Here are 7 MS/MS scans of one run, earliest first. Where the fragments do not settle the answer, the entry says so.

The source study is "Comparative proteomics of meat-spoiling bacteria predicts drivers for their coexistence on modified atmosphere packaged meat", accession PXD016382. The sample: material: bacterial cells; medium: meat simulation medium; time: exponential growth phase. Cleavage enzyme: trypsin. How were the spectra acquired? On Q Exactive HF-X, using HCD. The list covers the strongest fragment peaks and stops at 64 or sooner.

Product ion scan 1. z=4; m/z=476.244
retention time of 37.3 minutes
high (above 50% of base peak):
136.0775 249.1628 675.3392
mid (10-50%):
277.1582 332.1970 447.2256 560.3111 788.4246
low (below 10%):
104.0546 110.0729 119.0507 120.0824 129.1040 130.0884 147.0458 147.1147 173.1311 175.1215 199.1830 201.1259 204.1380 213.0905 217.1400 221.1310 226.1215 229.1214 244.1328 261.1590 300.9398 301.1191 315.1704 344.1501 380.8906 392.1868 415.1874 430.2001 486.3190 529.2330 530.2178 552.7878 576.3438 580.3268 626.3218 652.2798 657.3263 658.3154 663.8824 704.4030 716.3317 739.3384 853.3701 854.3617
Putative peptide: KLLMLSDDDHSNSPTTK (0.60); alternatively anything else (0.40)
What each peak is:
* 104.05 = imm. M
* 110.07 = imm. H
* 129.10 = y1-H2O
* 130.09 = y1-NH3
* 147.11 = y1
* 315.17 = y6-H2O^2
* 486.32 = b4
* 652.28 = y12^2

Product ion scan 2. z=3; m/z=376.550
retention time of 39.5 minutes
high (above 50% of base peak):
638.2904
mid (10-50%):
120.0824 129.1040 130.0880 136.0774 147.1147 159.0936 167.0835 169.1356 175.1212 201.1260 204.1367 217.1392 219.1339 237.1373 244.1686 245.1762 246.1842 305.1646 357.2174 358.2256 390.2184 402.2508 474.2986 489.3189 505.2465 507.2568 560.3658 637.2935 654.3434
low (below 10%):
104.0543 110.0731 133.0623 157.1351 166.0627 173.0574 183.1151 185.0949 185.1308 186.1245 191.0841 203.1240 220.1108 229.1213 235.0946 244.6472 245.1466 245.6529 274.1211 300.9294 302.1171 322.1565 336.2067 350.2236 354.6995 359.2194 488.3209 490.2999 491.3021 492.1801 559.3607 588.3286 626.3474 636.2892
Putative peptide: VHVGNFVEVK (0.99)
What each peak is:
* 110.07 = imm. H
* 120.08 = imm. F
* 129.10 = y1-H2O
* 130.09 = y1-NH3
* 147.11 = y1
* 237.14 = b2
* 246.18 = y2
* 336.21 = b3
* 357.22 = y3-H2O
* 474.30 = y4
* 626.35 = a6
* 654.34 = b6

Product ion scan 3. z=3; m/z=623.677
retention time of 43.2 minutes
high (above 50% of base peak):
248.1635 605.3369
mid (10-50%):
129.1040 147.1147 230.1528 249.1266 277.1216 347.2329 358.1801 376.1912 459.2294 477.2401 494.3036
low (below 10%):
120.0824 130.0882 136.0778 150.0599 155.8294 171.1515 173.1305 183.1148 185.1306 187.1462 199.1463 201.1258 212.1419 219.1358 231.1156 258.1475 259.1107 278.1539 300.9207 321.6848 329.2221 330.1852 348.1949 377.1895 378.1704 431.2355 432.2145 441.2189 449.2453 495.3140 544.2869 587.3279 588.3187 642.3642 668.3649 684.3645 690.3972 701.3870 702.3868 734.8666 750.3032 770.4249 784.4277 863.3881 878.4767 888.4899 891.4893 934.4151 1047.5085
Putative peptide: LSTGMGPDKVLQPEAVAR (0.90)
What each peak is:
* 173.13 = a2
* 183.11 = b2-H2O
* 201.13 = b2
* 321.68 = y6^2
* 642.36 = y6
* 690.40 = y13^2
* 770.42 = y7
* 784.43 = y15^2

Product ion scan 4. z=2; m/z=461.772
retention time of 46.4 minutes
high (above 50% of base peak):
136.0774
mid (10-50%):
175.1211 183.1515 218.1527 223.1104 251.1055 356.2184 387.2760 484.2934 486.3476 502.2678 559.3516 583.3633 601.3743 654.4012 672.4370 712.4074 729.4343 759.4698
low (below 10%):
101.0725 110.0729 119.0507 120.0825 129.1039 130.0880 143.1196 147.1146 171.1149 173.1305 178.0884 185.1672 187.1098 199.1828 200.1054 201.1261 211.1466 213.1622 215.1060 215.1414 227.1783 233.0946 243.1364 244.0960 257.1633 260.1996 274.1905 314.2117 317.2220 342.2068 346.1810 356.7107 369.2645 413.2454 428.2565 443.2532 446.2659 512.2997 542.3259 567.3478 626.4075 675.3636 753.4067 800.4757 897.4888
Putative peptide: YSLLEVAK (0.99)
What each peak is:
* 129.10 = y1-H2O
* 130.09 = y1-NH3
* 136.08 = imm. Y
* 147.11 = y1
* 201.13 = y2-NH3
* 218.15 = y2
* 223.11 = a2
* 233.09 = b2-H2O
* 251.11 = b2
* 314.21 = int(SLL)
* 317.22 = y3
* 342.21 = int(LEV)
* 346.18 = b3-H2O
* 413.25 = int(LEVA)
* 428.26 = y4-H2O
* 443.25 = int(SLLE)
* 446.27 = y4
* 542.33 = y5-NH3
* 559.35 = y5
* 672.44 = y6
* 759.47 = y7

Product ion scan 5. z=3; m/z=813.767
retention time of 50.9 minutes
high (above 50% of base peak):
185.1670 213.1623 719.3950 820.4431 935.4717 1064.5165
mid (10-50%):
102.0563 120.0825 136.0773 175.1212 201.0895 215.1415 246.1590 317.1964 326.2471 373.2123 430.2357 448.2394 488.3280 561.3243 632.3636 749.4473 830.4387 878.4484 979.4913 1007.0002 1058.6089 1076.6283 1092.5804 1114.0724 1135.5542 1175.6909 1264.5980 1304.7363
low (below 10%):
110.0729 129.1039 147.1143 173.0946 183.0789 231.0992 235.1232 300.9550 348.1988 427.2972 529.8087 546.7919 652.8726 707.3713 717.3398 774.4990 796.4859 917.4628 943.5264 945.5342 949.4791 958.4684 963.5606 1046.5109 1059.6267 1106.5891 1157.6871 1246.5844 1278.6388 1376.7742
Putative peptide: VIITPHIGGSTVEAEDTSALMAAR (0.99)
What each peak is:
* 102.06 = imm. E
* 110.07 = imm. H
* 173.09 = int(EA-CO)
* 175.12 = y1
* 183.08 = int(EA-H2O)
* 185.17 = a2
* 201.09 = int(EA)
* 213.16 = b2
* 215.14 = int(IT)
* 235.12 = int(PH)
* 246.16 = y2
* 317.20 = y3
* 326.25 = b3
* 373.21 = int(TSAL)
* 427.30 = b4
* 448.24 = y4
* 529.81 = b11-H2O^2
* 561.32 = y5
* 632.36 = y6
* 652.87 = b13^2
* 719.40 = y7
* 774.50 = b7
* 820.44 = y8
* 917.46 = y9-H2O
* 935.47 = y9
* 958.47 = y19^2
* 1007.00 = y20^2
* 1046.51 = y10-H2O
* 1058.61 = b11-H2O
* 1064.52 = y10
* 1076.63 = b11
* 1114.07 = y22^2
* 1135.55 = y11
* 1157.69 = b12-H2O
* 1175.69 = b12
* 1246.58 = y12-H2O
* 1264.60 = y12
* 1304.74 = b13

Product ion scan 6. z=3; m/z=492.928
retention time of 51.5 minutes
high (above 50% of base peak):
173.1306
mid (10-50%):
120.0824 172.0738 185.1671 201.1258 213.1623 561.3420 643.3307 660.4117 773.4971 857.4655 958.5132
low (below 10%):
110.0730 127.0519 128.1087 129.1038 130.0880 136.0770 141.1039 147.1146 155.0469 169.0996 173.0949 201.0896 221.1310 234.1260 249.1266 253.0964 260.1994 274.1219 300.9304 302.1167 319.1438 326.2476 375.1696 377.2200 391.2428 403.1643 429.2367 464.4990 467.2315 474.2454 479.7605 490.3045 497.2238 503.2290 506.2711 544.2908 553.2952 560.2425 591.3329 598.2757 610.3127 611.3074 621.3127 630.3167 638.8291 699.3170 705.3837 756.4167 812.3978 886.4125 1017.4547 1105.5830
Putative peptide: SLGNFTTIHDMLK (0.99)
What each peak is:
* 110.07 = imm. H
* 120.08 = imm. F
* 129.10 = y1-H2O
* 130.09 = y1-NH3
* 147.11 = y1
* 172.07 = int(GN)
* 173.13 = a2
* 201.13 = b2
* 221.13 = int(FT-CO)
* 249.13 = int(FT)
* 253.10 = int(HD)
* 260.20 = y2
* 319.14 = int(GNF)
* 391.24 = y3
* 429.24 = y7^2
* 467.23 = int(TIHD)
* 479.76 = y8^2
* 497.22 = int(IHDM)
* 506.27 = y4
* 544.29 = y9-H2O^2
* 553.30 = y9^2
* 610.31 = y10^2
* 630.32 = y11-NH3^2
* 638.83 = y11^2
* 643.33 = y5
* 756.42 = y6
* 857.47 = y7
* 958.51 = y8
* 1105.58 = y9
Apparently also in the isolation window: LVIVALTTR/2 at m/z 493.33, with b2 213.16, b3 326.25, y3 377.22, y4 490.30, y5 561.34, y6 660.41, y7 773.50

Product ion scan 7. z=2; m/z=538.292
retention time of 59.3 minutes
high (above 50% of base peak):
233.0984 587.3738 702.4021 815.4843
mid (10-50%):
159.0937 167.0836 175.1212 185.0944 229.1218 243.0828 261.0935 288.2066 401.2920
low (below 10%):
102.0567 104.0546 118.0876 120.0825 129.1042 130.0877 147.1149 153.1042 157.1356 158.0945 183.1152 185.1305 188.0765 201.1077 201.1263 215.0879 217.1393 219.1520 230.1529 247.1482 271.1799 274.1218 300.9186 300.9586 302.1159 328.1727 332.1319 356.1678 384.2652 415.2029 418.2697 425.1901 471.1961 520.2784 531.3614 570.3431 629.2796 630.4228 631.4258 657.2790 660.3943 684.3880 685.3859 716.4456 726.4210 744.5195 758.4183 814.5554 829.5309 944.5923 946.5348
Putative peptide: EMIDWILR (0.99)
What each peak is:
* 102.06 = a1
* 104.05 = imm. M
* 158.09 = y1-NH3
* 159.09 = imm. W
* 175.12 = y1
* 201.13 = int(ID-CO)
* 229.12 = int(ID)
* 233.10 = a2
* 243.08 = b2-H2O
* 261.09 = b2
* 271.18 = y2-NH3
* 274.12 = int(DW-CO)
* 288.21 = y2
* 302.12 = int(DW)
* 356.17 = b3-H2O
* 384.27 = y3-NH3
* 401.29 = y3
* 415.20 = int(IDW)
* 471.20 = b4-H2O
* 570.34 = y4-NH3
* 587.37 = y4
* 657.28 = b5-H2O
* 684.39 = y5-H2O
* 702.40 = y5
* 815.48 = y6
* 946.53 = y7
Apparently also in the isolation window: MEALVLTGIK/2 at m/z 537.82, with y1 147.11, b3 332.13, y4 418.27, y6 630.42, b7 758.42, y8 814.56